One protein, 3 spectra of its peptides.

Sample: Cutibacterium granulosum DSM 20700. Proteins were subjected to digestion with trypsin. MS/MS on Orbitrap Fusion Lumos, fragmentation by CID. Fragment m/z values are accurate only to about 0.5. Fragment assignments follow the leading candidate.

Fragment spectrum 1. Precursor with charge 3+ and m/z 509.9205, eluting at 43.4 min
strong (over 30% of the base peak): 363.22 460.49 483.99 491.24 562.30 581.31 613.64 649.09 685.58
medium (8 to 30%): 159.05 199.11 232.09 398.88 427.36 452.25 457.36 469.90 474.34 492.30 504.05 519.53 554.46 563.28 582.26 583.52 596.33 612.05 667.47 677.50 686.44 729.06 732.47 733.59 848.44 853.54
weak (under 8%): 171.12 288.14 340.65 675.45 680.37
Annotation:
| m/z | ion |
|---|---|
| 452.25 | y3 |
| 581.31 | y4 |
| 680.37 | y5 |
| 554.46 | y9++ |
| 612.05 | y10++ |
| 685.58 | y11++ |
| 457.36 | y11+++ |
| 729.06 | y12++ |
| 159.05 | b2 |
| 848.44 | b8 |
| 677.50 | b12++ |
| 288.14 | b3-H2O |
| 474.34 | b9++ or b5-H2O |
| 504.05 | prec-H2O+++ |
| 582.26 | y4 isotope |
Ranked matches:
1) ASFDADKLVENYR, 0.99

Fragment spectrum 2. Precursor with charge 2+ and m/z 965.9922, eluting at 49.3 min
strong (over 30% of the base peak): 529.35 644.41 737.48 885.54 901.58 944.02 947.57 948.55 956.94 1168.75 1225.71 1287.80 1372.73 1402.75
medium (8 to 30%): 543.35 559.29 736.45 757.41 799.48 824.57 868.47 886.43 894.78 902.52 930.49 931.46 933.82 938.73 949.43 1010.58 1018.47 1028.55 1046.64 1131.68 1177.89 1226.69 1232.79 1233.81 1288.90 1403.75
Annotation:
| m/z | ion |
|---|---|
| 529.35 | y5 |
| 644.41 | y6 |
| 757.41 | y7 |
| 885.54 | y8 |
| 1168.75 | y11 |
| 1225.71 | y12 |
| 1372.73 | y13 |
| 737.48 | y14++ |
| 824.57 | y16++ |
| 559.29 | b6 |
| 947.57 | b10 |
| 1046.64 | b11 |
| 1287.80 | b13 |
| 1402.75 | b14 |
| 868.47 | y8-NH3 |
| 1028.55 | b11-H2O |
| 956.94 | prec-H2O++ |
| 886.43 | y8 isotope |
| 1226.69 | y12 isotope |
| 1288.90 | b13 isotope |
| 1403.75 | b14 isotope |
Ranked matches:
1) IAVSSTM(+15.99)GPSVQIDPADVK, 0.99

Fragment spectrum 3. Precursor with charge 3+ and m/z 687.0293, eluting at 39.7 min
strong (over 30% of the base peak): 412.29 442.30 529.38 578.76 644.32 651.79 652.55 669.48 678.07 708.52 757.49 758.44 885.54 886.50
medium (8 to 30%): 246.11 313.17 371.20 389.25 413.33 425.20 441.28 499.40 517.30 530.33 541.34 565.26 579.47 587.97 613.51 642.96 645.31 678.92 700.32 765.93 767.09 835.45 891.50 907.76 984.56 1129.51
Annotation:
| m/z | ion |
|---|---|
| 246.11 | y2 |
| 529.38 | y5 |
| 644.32 | y6 |
| 757.49 | y7 |
| 885.54 | y8 |
| 984.56 | y9 |
| 613.51 | y12++ |
| 313.17 | b3 |
| 412.29 | b4 |
| 499.40 | b5 |
| 891.50 | b9 |
| 587.97 | b12++ |
| 651.79 | b13++ |
| 708.52 | b14++ |
| 765.93 | b15++ |
| 907.76 | b18++ |
| 669.48 | b7-H2O |
| 642.96 | b13-H2O++ |
| 413.33 | b4 isotope |
| 530.33 | y5 isotope |
| 645.31 | y6 isotope |
| 758.44 | y7 isotope |
| 886.50 | y8 isotope |
Ranked matches:
1) KIAVSSTM(+15.99)GPSVQIDPADVK, 0.99

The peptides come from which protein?
Large ribosomal subunit protein uL1 (rplA, U1GDZ8).

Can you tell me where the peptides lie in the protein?
ASFDADKLVENYR (177-189), KIAVSSTMGPSVQIDPADVK (210-229), IAVSSTMGPSVQIDPADVK (211-229).

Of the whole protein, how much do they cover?
They cover 33 of 232 residues (14%).